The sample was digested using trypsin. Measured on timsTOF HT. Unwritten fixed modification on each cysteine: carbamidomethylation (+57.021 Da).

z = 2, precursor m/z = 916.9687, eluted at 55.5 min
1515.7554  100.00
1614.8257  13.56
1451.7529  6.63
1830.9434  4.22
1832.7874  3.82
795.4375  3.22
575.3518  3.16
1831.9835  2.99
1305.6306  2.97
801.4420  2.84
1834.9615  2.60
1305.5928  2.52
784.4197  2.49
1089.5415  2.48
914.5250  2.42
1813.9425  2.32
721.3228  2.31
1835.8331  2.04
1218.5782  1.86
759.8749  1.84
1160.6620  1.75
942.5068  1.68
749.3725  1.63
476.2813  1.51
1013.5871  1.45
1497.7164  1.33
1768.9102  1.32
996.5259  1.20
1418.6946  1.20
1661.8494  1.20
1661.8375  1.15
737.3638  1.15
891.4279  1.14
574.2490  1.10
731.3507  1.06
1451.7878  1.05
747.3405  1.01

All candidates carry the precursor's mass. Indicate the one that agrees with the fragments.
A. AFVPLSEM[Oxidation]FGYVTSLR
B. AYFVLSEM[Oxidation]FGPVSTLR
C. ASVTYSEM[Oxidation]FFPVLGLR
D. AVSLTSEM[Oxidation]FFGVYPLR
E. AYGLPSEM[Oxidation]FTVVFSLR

A
b and y ions matched: 11 for A, 3 for B, 0 for C, 0 for D and 0 for E.

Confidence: 99%
Fragment matches: 476.2813 = y4, 575.3518 = y5, 721.3228 = int(PLSEM[Oxidation]F), 749.3725 = y13-H2O^2, 795.4375 = y7, 891.4279 = b8, 942.5068 = y8, 1089.5415 = y9, 1218.5782 = y10, 1305.6306 = y11, 1418.6946 = y12, 1451.7529 = y13-CH4SO, 1515.7554 = y13, 1614.8257 = y14